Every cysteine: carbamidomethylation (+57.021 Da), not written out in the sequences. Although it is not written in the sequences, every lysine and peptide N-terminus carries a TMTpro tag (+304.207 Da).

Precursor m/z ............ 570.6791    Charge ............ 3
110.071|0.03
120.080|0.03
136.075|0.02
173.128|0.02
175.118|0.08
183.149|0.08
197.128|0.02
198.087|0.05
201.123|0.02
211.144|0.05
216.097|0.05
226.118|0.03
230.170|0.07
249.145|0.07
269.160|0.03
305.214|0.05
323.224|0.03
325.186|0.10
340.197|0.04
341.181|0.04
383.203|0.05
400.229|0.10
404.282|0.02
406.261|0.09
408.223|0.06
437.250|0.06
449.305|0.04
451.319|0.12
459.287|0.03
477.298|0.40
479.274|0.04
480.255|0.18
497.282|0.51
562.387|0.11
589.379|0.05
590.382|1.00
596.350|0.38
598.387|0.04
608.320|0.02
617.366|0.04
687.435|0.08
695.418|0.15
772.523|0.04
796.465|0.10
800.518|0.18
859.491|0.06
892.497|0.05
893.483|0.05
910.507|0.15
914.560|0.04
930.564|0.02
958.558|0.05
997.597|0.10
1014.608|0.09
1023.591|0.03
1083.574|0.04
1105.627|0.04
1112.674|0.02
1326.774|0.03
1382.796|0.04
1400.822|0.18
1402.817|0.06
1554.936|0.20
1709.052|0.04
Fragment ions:
173.128  internal TV-CO
175.118  y1
183.149  internal LP-CO
197.128  internal VP
198.087  internal NT-H2O
201.123  internal TV
211.144  internal LP
216.097  internal NT
226.118  internal PQ
249.145  y4++
305.214  intact tag
325.186  internal PLN
383.203  y3-NH3
400.229  y3
406.261  b1
449.305  a2
459.287  b2-H2O
477.298  b2
479.274  y4-H2O
480.255  y4-NH3
497.282  y4
562.387  a3
590.382  b3
596.350  y5
617.366  y11++
687.435  b4
695.418  y6
772.523  a5
796.465  y7
800.518  b5
892.497  y8-H2O
893.483  y8-NH3
910.507  y8
914.560  b6
997.597  b7-H2O
1023.591  y9
Best candidate: TALPLNTVVPPQR - 0.99
Molecular formula: C71[13C]7H133N19[15N]2O21; Intensity explained: 75%; Bonds covered: 11 of 12; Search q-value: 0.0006; Protein: Translocon-associated protein subunit alpha (Ssr1, Q9CY50); Specificity: one end was not made by the enzyme; Order not shown by the fragments: P11-Q12

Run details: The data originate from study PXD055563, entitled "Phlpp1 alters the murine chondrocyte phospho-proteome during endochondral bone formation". Species: Mus musculus. Recorded for this sample: material: chondrocytes; extract: total protein (unenriched); fraction: 12. Digestion enzyme: trypsin. For these measurements the instrument was Orbitrap Fusion Lumos.